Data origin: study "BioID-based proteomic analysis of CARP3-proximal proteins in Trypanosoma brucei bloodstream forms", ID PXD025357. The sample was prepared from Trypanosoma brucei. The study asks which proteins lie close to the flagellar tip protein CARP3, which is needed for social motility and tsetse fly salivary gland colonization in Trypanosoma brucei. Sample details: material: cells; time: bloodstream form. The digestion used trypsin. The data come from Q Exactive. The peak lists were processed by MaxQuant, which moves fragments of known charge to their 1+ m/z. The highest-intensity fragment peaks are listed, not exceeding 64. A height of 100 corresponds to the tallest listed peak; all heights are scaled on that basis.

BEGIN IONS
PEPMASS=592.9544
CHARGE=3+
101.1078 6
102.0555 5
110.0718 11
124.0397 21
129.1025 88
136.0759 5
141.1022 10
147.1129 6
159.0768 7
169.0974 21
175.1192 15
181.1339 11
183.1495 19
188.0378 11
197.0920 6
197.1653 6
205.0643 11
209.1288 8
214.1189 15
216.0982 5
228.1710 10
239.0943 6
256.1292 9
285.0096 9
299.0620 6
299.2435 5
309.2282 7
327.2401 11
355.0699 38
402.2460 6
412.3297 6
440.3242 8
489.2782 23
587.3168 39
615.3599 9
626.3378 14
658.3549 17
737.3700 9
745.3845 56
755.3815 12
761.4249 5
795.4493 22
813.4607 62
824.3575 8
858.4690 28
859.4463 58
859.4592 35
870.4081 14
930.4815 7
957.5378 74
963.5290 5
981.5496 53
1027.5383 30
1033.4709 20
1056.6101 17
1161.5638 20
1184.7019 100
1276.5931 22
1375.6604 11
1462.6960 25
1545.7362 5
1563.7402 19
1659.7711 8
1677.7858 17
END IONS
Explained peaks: 175.1192 = y1 | 402.2460 = y4 | 489.2782 = y5 | 626.3378 = y6 | 755.3815 = y7 | 870.4081 = y8 | 1033.4709 = y9 | 1161.5638 = y10 | 1276.5931 = y11 | 1375.6604 = y12 | 1462.6960 = y13 | 1563.7402 = y14 | 1677.7858 = y15 | 214.1189 = b2 | 737.3700 = y7-H2O | 1545.7362 = y14-H2O | 1659.7711 = y15-H2O | 197.0920 = b2-NH3 | 216.0982 = internal SGA | 101.1078 = imm. K | 102.0555 = imm. E | 110.0718 = imm. H | 136.0759 = imm. Y
Top candidate: VNTSVDKYDEHSGAVR
Confidence in the match: 99%
Matched intensity: 23% | Backbone bonds with an ion: 13 of 15 | Protein's organism: Trypanosoma brucei | Order taken from the database: G13-V15